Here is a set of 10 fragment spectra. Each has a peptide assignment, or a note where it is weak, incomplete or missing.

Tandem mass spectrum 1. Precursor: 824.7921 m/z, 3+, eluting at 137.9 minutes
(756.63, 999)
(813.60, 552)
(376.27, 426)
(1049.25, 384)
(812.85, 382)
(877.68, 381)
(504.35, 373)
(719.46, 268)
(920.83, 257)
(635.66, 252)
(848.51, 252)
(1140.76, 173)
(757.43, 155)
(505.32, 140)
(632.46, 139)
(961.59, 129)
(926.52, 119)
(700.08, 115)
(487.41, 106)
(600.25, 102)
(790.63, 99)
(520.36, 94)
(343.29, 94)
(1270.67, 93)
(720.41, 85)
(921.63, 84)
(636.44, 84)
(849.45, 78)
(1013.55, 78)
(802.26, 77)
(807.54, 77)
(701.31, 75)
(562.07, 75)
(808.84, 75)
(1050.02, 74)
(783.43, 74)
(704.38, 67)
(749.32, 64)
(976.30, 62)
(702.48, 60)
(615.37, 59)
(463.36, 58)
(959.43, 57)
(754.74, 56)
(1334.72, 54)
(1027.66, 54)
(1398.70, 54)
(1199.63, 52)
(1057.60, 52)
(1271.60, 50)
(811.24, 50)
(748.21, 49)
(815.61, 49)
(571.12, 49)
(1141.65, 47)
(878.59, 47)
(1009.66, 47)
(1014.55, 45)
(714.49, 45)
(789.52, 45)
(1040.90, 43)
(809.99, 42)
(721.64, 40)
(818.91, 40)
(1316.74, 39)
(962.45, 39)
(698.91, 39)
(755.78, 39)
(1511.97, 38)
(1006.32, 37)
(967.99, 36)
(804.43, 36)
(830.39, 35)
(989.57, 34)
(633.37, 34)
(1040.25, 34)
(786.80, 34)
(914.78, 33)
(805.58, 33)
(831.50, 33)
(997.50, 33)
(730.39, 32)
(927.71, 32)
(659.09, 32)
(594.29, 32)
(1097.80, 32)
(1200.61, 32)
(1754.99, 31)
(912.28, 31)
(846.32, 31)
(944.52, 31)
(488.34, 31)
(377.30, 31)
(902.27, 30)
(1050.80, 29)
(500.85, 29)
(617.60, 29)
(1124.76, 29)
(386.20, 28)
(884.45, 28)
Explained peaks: y(1) +K[+229.1629] (376.27), y(2) +Q (504.35), y(3) +Q (632.46), y(4) +S (719.46), y(5) +E (848.51), y(6) +L (961.59), y(10)++ (730.39), b(1) +[+229.1629]-L (343.29), b(5) (783.43), b(6) +T (884.45), b(7) +E (1013.55), b(8) +W (1199.63), b(8)++ (600.25), b(9) +A (1270.67), b(9)++ (635.66), b(10) +Q (1398.70), b(10)++ (700.08), b(11) +L (1511.97), b(11)++ (756.63), b(12)++ +L (812.85), b(13)++ +E (877.68), b(14)++ +S (920.83), b(16)++ +QQ (1049.25), y(2)-NH3 (487.41), y(3)-NH3 (615.37), y(1) isotope (377.30), y(2)-NH3 isotope (488.34), y(2) isotope (505.32), y(3) isotope (633.37), y(4) isotope (720.41), y(5) isotope (849.45), y(6) isotope (962.45), b(7) isotope (1014.55), b(8) isotope (1200.61), b(9) isotope (1271.60)
First choice: [+229.1629]-LPQSQTEWAQLLESQQK[+229.1629]
Match confidence: secure, 99%
Lower-ranked matches: none in contention
Chemical formula: C104[13C]8H180N26[15N]2O34

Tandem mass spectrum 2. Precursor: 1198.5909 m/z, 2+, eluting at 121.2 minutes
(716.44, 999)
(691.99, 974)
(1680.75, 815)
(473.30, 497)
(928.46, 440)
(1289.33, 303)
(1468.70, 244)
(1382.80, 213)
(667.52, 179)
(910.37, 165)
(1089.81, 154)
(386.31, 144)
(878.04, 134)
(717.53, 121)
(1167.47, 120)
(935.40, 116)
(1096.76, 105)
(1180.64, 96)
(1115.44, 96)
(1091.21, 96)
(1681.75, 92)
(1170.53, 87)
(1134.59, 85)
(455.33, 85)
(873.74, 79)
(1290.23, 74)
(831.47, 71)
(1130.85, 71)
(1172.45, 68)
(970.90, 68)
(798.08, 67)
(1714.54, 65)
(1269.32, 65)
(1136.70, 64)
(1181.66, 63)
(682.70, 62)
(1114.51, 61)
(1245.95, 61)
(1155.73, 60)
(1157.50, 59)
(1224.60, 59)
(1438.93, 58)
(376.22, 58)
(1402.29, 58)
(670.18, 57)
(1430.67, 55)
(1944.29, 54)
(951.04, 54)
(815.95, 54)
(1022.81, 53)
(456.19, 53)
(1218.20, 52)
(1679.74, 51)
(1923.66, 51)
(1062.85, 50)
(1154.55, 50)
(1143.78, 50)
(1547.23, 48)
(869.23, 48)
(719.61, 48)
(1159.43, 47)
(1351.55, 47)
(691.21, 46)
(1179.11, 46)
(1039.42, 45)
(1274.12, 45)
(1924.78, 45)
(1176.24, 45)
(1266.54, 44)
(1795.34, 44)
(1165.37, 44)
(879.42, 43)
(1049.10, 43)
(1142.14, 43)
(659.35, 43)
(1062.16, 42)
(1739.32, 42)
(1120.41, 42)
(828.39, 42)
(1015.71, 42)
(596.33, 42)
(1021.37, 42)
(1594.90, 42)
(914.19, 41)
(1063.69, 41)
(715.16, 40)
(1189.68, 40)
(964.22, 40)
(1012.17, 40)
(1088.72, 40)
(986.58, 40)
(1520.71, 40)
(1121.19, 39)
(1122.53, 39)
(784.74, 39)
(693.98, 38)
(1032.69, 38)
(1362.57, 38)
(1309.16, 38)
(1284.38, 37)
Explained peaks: nothing assigned
First choice: unknown

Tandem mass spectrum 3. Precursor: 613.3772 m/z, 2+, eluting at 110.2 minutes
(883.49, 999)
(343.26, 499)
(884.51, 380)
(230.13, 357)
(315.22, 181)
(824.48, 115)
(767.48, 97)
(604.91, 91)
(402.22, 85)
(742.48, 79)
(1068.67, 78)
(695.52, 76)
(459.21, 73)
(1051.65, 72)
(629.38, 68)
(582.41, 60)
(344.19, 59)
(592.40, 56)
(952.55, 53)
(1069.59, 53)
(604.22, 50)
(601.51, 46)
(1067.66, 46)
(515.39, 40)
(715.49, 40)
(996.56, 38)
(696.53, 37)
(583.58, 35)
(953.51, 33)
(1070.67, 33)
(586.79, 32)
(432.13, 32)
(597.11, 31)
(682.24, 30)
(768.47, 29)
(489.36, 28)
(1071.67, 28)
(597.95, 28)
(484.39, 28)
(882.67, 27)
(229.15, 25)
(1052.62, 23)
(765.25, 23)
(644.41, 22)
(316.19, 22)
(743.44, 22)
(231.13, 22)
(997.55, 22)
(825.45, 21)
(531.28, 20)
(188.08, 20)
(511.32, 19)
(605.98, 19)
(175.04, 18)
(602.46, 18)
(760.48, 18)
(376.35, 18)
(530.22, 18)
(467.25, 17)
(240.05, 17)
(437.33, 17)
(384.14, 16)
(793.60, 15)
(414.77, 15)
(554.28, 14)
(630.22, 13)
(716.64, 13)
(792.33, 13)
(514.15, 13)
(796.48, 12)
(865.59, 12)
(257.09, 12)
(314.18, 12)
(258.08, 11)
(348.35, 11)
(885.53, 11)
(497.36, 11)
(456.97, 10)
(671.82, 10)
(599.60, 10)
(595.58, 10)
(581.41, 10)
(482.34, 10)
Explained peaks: y(3) +QVR (402.22), y(4) +E (531.28), y(5) +L (644.41), y(6) +A (715.49), y(8) +PA (883.49), b(1) +[+229.1629]-L (343.26), b(4) +PAA (582.41), b(5) +L (695.52), b(6) +E (824.48), b(7) +Q (952.55), b(8) +V (1051.65), a(1) (315.22), b(5) isotope (696.53), y(6) isotope (716.64), b(6) isotope (825.45), y(8) isotope (884.51), b(7) isotope (953.51), b(8) isotope (1052.62)
First choice: [+229.1629]-LPAALEQVR
Match confidence: probable, 90%
Lower-ranked matches: none in contention
Chemical formula: C52[13C]4H97N14[15N]O15

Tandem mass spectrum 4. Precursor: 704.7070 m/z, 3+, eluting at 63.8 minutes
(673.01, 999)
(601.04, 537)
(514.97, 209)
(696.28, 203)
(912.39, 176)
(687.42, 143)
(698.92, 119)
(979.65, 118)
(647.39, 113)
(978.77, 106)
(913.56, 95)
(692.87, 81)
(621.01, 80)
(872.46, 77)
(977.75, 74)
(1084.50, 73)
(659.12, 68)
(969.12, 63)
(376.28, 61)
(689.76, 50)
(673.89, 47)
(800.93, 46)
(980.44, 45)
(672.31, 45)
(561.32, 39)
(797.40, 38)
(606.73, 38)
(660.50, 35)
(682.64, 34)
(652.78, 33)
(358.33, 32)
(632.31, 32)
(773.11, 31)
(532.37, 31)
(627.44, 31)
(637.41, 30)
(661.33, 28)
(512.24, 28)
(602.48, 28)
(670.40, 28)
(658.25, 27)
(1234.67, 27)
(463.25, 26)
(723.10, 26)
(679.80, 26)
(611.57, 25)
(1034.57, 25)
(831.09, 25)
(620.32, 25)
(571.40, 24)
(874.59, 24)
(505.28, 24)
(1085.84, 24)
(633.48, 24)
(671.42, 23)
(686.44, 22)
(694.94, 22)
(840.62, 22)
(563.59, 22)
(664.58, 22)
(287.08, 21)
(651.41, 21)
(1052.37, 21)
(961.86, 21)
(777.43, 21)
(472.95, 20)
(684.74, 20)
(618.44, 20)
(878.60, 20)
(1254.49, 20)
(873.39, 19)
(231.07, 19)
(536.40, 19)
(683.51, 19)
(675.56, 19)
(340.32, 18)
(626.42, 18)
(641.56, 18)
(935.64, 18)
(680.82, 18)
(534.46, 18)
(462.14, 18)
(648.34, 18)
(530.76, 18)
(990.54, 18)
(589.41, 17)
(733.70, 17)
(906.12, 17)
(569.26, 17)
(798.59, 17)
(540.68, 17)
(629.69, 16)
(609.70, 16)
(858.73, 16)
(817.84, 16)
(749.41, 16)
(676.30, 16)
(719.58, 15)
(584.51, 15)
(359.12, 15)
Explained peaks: y(1) +K[+229.1629] (376.28), y(2) +S (463.25), y(4) +PS (647.39), y(6) +PQ (872.46), y(7)++ +R (514.97), y(9)++ +GD (601.04), y(13)++ (800.93), b(1) +[+229.1629]-G (287.08), b(3) +PQ (512.24), b(6) +GVE (797.40), b(7) +D (912.39), b(9) +GD (1084.50), b(10)++ +R (621.01), y(3)-H2O (532.37), precursor-H2O+++ (698.92), y(4) isotope (648.34), b(6) isotope (798.59), y(6) isotope (873.39)
First choice: [+229.1629]-GPQGVEDGDRPQPSSK[+229.1629]
Match confidence: secure, 98%
Lower-ranked matches: none in contention
Chemical formula: C83[13C]8H148N24[15N]2O31

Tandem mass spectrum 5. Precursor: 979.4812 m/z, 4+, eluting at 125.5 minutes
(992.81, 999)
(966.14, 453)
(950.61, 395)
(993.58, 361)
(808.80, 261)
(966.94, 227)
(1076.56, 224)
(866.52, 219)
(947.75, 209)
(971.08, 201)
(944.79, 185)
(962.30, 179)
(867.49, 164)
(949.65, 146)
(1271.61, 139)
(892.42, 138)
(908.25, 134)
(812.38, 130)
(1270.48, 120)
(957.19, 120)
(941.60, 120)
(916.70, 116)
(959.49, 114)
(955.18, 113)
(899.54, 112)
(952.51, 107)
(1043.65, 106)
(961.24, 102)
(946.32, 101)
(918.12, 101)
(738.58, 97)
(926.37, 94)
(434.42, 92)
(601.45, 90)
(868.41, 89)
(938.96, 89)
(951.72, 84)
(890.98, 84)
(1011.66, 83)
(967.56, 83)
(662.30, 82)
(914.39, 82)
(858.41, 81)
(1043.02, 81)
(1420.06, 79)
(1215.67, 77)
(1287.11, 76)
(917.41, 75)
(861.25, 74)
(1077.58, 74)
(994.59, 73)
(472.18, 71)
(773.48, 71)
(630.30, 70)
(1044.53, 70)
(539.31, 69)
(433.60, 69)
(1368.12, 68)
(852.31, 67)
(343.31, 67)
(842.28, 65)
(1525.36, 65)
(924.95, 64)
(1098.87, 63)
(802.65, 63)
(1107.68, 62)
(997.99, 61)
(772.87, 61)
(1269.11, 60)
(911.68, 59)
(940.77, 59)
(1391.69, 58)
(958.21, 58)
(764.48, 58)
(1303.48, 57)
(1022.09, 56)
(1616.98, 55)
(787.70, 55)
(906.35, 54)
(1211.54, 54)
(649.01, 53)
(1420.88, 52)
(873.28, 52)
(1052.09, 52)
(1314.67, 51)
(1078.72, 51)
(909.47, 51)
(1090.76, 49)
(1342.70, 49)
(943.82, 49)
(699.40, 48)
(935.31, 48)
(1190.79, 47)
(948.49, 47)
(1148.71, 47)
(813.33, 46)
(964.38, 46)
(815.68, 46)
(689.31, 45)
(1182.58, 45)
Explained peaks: nothing assigned
First choice: not identified

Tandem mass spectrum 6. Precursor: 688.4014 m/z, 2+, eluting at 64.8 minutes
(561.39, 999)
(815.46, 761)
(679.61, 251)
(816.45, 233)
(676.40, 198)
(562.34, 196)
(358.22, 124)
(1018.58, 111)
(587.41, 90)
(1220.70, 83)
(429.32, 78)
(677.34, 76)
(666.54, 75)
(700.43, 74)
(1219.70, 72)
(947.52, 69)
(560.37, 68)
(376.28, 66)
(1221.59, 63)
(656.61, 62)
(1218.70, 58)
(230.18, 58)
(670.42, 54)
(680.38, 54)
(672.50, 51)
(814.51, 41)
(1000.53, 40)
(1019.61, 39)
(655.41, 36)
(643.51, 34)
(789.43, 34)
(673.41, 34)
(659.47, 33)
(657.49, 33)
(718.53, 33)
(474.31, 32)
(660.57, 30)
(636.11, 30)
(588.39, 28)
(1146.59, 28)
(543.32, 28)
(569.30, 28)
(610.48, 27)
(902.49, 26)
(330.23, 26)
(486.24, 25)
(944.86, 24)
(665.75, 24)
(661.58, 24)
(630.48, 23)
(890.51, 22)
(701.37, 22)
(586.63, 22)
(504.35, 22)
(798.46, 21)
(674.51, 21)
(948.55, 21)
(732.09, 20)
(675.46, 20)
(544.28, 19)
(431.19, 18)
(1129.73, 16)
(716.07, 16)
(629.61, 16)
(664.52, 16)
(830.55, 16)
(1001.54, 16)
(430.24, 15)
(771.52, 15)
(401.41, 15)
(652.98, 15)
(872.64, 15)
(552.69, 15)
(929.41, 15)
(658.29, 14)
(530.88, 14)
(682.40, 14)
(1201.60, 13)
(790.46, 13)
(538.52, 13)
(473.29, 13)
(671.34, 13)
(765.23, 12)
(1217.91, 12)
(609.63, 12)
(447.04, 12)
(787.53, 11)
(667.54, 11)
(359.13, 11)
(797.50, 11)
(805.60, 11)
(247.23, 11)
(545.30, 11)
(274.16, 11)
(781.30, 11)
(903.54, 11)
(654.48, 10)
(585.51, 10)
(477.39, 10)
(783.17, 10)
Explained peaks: y(1) +K[+229.1629] (376.28), y(3) +LA (560.37), b(7) (1000.53), y(1)-H2O (358.22), y(2)-H2O (429.32), y(3)-NH3 (543.32), b(3)-NH3 (569.30), b(5)-H2O (798.46), precursor-H2O++ (679.61), y(1)-H2O isotope (359.13), b(7) isotope (1001.54)
First choice: [+229.1629]-AERDDLAK[+229.1629]
Match confidence: probable, 90%
Lower-ranked matches: [+229.1629]-DEILDGQK[+229.1629] - outside chance, 5%
The evidence is split between these peptides.
Chemical formula: C53[13C]8H104N14[15N]2O19

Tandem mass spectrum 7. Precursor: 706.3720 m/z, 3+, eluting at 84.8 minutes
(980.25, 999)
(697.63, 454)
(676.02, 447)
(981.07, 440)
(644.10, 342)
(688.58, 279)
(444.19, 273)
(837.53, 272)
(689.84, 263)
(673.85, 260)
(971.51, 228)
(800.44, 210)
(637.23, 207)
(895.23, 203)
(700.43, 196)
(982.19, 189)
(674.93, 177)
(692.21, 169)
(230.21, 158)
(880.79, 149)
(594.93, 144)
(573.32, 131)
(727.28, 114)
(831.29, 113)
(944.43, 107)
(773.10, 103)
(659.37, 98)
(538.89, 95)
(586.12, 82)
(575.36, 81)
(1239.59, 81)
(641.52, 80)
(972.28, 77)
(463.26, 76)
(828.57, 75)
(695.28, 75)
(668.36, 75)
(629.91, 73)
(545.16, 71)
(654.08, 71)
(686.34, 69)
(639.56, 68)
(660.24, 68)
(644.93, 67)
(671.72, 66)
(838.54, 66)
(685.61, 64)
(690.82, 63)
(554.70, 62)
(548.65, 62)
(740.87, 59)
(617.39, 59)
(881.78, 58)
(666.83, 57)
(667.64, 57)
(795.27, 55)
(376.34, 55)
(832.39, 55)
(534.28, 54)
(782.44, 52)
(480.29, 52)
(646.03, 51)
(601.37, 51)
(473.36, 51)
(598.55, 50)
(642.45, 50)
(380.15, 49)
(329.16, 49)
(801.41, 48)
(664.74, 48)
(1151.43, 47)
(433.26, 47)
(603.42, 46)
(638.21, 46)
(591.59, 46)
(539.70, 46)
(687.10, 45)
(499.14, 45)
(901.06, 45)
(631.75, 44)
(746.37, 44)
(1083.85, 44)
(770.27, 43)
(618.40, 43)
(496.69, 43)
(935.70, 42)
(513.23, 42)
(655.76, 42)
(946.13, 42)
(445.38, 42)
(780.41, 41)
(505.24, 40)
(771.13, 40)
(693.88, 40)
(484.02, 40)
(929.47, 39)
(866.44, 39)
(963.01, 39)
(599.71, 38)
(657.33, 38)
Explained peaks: y(1) +K[+229.1629] (376.34), y(3) +TC[+57.0215] (637.23), y(4) +Y (800.44), y(5) +E (929.47), y(6)++ +K[+229.1629] (644.10), y(8)++ +EE (773.10), y(9)++ +E (837.53), y(10)++ +D (895.23), b(1) +[+229.1629]-V (329.16), b(2) +D (444.19), b(3) +E (573.32), b(5) +EE (831.29), b(6)++ +K[+229.1629] (594.93), b(7)++ +E (659.37), precursor-H2O+++ (700.43), b(2) isotope (445.38), y(3) isotope (638.21), y(4) isotope (801.41), b(5) isotope (832.39)
First choice: [+229.1629]-VDEEEK[+229.1629]EYTC[+57.0215]K[+229.1629]
Match confidence: probable, 85%
Lower-ranked matches: another sequence or form - outside chance, 15%
Chemical formula: C83[13C]12H152N17[15N]3O31S

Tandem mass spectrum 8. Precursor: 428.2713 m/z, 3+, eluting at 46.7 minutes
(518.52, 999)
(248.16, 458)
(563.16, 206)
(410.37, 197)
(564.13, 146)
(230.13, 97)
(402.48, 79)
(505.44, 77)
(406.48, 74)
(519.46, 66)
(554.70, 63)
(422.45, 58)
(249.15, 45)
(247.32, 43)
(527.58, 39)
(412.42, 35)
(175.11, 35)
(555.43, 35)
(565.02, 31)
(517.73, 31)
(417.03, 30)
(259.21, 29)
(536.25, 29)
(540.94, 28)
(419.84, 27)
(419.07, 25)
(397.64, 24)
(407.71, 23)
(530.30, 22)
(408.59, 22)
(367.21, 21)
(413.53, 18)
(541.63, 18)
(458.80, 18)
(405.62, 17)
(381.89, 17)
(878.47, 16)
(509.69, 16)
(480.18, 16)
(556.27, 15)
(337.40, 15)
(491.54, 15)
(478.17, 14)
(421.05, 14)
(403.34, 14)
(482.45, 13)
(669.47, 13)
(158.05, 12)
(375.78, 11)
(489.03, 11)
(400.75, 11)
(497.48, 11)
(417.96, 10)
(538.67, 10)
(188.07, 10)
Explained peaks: nothing assigned
First choice: no confident match

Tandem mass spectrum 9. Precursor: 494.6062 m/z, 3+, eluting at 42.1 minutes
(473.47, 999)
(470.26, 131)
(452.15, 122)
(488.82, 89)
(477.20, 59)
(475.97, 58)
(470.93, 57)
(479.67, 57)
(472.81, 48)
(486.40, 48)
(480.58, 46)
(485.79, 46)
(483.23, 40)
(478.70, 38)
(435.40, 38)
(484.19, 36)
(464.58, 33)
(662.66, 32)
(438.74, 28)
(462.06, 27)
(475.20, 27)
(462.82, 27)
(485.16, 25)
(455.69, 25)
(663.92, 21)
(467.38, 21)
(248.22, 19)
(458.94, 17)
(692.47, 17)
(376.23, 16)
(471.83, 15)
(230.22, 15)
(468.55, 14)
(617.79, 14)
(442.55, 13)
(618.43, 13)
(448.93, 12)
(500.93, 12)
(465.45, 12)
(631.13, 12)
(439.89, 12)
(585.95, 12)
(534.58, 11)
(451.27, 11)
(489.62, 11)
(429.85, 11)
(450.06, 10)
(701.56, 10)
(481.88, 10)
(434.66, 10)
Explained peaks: nothing assigned
First choice: not identified

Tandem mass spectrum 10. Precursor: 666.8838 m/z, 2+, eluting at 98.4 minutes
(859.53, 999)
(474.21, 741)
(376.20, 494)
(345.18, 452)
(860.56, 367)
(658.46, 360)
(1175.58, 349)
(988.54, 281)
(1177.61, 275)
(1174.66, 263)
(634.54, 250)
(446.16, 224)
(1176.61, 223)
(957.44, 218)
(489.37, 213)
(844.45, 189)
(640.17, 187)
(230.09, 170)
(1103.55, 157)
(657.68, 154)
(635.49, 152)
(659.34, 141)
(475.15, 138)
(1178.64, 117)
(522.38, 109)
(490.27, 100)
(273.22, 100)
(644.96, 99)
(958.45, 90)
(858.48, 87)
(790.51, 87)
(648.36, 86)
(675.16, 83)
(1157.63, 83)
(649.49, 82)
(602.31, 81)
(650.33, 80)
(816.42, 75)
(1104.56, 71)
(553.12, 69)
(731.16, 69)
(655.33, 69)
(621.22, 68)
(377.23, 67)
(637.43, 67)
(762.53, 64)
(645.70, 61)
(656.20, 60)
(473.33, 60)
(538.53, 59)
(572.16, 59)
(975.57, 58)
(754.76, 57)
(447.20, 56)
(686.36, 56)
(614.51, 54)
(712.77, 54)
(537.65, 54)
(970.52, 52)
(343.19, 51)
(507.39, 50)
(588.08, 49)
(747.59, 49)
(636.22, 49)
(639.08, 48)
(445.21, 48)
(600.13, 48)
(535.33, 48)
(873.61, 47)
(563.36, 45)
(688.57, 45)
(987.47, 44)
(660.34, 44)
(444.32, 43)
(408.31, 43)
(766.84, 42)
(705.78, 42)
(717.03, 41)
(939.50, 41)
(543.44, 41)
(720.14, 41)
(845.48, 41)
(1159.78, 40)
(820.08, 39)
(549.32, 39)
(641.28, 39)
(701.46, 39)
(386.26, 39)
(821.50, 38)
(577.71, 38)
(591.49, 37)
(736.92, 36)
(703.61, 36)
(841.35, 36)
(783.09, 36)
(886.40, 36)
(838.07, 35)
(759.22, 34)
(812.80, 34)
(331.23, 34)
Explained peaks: y(1) +K[+229.1629] (376.20), y(2) +L (489.37), y(3) +L (602.31), y(4) +C[+57.0215] (762.53), y(5) +P (859.53), y(6) +E (988.54), b(1) +[+229.1629]-D (345.18), b(2) +E (474.21), b(5) +PC[+57.0215]L (844.45), b(6) +L (957.44), y(6)-H2O (970.52), b(6)-H2O (939.50), a(2) (446.16), a(5) (816.42), precursor-H2O++ (657.68), y(1) isotope (377.23), b(2) isotope (475.15), b(5) isotope (845.48), y(5) isotope (860.56), b(6) isotope (958.45)
First choice: [+229.1629]-DEPC[+57.0215]LLK[+229.1629]
Match confidence: probable, 85%
Lower-ranked matches: another sequence or form - outside chance, 15%
Chemical formula: C53[13C]8H103N11[15N]2O17S

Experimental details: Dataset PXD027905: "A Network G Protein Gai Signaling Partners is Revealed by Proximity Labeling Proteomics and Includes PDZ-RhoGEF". Sample from Homo sapiens. Protein cleavage by trypsin. Fragment spectra were generated by CID and measured on Orbitrap Fusion. Fragment tolerance: 0.5 m/z.